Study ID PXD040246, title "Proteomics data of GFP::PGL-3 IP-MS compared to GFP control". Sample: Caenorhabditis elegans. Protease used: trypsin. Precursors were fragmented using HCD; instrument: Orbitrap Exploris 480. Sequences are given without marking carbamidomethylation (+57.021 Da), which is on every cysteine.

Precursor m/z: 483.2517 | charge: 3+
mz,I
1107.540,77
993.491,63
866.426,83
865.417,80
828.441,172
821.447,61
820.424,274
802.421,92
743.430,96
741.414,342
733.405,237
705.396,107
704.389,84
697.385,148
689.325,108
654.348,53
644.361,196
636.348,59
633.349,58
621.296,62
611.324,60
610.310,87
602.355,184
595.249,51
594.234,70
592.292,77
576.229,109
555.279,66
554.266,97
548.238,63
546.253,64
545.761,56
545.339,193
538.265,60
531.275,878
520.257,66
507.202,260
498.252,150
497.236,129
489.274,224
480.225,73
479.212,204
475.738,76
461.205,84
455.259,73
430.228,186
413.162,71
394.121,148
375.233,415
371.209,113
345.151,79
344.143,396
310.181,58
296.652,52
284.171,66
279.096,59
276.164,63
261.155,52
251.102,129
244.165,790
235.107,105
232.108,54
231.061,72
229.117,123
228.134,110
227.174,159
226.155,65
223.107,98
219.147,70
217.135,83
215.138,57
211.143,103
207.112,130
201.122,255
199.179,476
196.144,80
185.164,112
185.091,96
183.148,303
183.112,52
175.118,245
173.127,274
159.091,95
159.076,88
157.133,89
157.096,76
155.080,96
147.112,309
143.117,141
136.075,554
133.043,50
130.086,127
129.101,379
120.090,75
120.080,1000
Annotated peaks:
- y1-H2O, 129.101
- y1-NH3, 130.086
- imm. Y, 136.075
- y1, 147.112
- a2, 201.122
- y2-H2O, 226.155
- b2, 229.117
- y2, 244.165
- b3, 344.143
- y7 2+, 371.209
- internal DDY, 394.121
- y4, 430.228
- a4, 479.212
- internal PITGE, 498.252
- b4, 507.202
- y5, 531.275
- y11 2+, 610.310
- y6, 644.361
- y7, 741.414
- y8, 828.441
Candidates, best first:
#1 IDDYISPITGEPK: 90%
Molecular formula: C65H102N14O23 | Precursor error: +6.2 ppm | Backbone bonds with an ion: 10 of 12 | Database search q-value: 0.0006 | Taxon: Caenorhabditis elegans